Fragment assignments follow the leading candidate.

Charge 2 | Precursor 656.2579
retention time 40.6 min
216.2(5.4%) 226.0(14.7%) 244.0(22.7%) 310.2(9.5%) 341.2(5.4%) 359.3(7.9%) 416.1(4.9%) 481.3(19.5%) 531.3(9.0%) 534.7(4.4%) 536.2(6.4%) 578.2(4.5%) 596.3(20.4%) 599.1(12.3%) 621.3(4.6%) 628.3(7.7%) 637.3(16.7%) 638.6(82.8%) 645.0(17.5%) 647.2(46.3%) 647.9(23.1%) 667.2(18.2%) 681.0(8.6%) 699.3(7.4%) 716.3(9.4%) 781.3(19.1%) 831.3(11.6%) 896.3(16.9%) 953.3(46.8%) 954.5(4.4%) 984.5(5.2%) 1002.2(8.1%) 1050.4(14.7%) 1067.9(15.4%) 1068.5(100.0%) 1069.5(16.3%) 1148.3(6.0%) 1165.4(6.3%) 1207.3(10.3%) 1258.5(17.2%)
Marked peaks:
m/z 310.2: y2
m/z 481.3: y4
m/z 596.3: y5
m/z 667.2: y6
m/z 781.3: y7
m/z 896.3: y8
m/z 953.3: y9
m/z 1068.5: y10
m/z 534.7: y10(2+)
m/z 599.1: y11(2+)
m/z 244.0: b2
m/z 359.3: b3
m/z 416.1: b4
m/z 531.3: b5
m/z 645.0: b6
m/z 716.3: b7
m/z 831.3: b8
m/z 1002.2: b10
m/z 1165.4: b11
m/z 578.2: y5-H2O
m/z 1050.4: y10-H2O
m/z 226.0: b2-H2O
m/z 341.2: b3-H2O
m/z 628.3: b6-NH3
m/z 699.3: b7-NH3
m/z 984.5: b10-H2O
m/z 1148.3: b11-NH3
m/z 216.2: a2
m/z 647.2: precursor-H2O(2+)
m/z 954.5: y9+i
m/z 1069.5: y10+i
ID: NEDGN(+0.98)NADGNYK
Assignment confidence: very strong
Mods: deamidation on N5 | Source protein: Uncharacterized protein (TNCV_844411, A0A8X7BLG6) | Position in protein: 347-358 | Organism: Trichonephila clavipes | Precursor neutral mass: 1310.501 Da

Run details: Organism(s): Trichonephila clavipes. Proteins were digested with trypsin. The experiment used LTQ Orbitrap as its mass spectrometer. Low-resolution MS/MS; allow 0.5 m/z on fragment masses.